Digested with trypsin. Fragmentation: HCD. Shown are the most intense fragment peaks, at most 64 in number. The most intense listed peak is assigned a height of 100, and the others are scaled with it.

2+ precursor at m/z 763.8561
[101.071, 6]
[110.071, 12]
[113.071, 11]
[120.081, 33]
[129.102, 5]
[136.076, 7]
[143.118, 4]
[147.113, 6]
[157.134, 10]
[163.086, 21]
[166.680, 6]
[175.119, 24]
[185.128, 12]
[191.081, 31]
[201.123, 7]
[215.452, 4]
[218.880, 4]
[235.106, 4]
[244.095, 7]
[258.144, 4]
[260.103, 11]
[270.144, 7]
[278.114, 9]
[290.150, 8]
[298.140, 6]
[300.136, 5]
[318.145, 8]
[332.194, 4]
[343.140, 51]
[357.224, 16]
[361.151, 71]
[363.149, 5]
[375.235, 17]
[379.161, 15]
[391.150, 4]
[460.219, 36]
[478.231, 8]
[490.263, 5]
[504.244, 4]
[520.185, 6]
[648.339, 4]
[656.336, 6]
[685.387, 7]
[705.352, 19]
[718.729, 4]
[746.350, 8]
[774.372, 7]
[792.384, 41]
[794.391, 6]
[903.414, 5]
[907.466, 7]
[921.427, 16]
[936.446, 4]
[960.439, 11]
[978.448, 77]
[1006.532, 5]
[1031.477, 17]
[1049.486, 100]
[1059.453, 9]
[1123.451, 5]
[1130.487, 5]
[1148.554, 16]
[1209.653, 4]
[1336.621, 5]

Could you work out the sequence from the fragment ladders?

In neutral form, the 2+ precursor at m/z 763.8561 has a mass of 1525.698 Da.

y ladder as read from the C-terminus, with water plus a proton (19.018) as the base:
y1 175.119: +156.101 = R
y3 375.235: +200.116 = a mass that would fit L/I + S, or T + V
y4 490.263: +115.028 = D
y? 705.352: +215.089 = a mass that would fit N + T, or Q + S
y? 792.384: +87.032 = S
y? 921.427: +129.043 = E
y? 978.448: +57.021 = G
y? 1049.486: +71.038 = A
y? 1148.554: +99.068 = V
Last y ion to MH+: 378.15 = a gap of unknown composition

Beginning at a proton (1.007), read the b ions from the N-terminus:
b1 191.081: +190.074 = F with the terminal +43.01
b2 278.114: +87.033 = S
b3 379.161: +101.047 = T
b4 478.231: +99.070 = V

Sequence with mass gaps: [+43.0058]-FSTVAGES{215.089}D{200.116}R.

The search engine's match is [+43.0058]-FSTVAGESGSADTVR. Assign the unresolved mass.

GSA weighs 215.091, for the gap of 215.089.
TV weighs 200.116, for the gap of 200.116.
Whole peptide: calculated 1525.701 Da, measured 1525.698.

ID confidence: 0.99
Peaks accounted for:
Imm-F: 120.081
a1: 163.086
y1: 175.119
b1: 191.081
internal TV: 201.123
b2-H2O: 260.103
b2: 278.114
y3-H2O: 357.224
b3-H2O: 361.151
y3: 375.235
b3: 379.161
b4-H2O: 460.219
b4: 478.231
y4: 490.263
y7: 705.352
y8-H2O: 774.372
y8: 792.384
y9-H2O: 903.414
y9: 921.427
y10-H2O: 960.439
y10: 978.448
y11-H2O: 1031.477
y11: 1049.486
y12: 1148.554